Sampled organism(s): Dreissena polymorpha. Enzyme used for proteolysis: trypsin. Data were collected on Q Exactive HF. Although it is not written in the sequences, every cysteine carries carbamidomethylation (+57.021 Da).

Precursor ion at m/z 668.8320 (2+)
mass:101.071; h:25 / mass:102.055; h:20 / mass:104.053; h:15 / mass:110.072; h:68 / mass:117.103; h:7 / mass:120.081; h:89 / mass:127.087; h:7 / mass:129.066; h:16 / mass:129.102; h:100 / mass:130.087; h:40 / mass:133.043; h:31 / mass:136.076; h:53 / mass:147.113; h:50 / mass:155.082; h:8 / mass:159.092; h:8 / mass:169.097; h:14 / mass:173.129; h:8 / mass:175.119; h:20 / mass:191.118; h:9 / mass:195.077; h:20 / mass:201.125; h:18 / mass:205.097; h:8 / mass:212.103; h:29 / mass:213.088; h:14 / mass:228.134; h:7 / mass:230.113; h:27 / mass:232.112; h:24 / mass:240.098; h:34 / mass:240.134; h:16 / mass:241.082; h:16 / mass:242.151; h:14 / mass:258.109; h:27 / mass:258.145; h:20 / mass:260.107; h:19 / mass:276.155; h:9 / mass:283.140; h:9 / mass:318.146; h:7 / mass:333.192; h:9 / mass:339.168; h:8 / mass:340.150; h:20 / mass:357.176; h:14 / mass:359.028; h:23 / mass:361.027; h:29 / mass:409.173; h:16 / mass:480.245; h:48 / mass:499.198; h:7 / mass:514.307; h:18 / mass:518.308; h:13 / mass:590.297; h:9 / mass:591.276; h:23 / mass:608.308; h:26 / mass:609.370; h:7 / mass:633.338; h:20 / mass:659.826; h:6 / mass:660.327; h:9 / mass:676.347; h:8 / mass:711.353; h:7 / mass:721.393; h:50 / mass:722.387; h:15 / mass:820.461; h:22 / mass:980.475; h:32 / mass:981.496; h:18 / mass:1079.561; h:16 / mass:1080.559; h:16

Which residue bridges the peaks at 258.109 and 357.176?
The peaks are 99.067 apart, matching valine (V) with residue mass 99.068.

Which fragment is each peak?
101.071 → a(1)
102.055 → immonium E
120.081 → immonium F
129.102 → y(1)-H2O
130.087 → y(1)-NH3
133.043 → immonium C(cam)
147.113 → y(1)
205.097 → internal-GF
230.113 → a(2)
232.112 → internal-VC-CO
240.098 → b(2)-H2O
241.082 → b(2)-NH3
242.151 → internal-LQ
258.109 → b(2)
258.145 → y(2)-H2O
260.107 → internal-VC
276.155 → y(2)
339.168 → b(3)-H2O
340.150 → b(3)-NH3
357.176 → b(3)
480.245 → y(4)
499.198 → b(4)-H2O
590.297 → y(5)-H2O
591.276 → y(5)-NH3
608.308 → y(5)
659.826 → precursor-H2O^2
660.327 → precursor-NH3^2
711.353 → b(6)-H2O
721.393 → y(6)
820.461 → y(7)
980.475 → y(8)
1079.561 → y(9)
1080.559 → y(9) 13C

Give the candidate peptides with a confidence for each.
QEVCVLQGFEK (prob. 99%)

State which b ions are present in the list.
b2 and b3.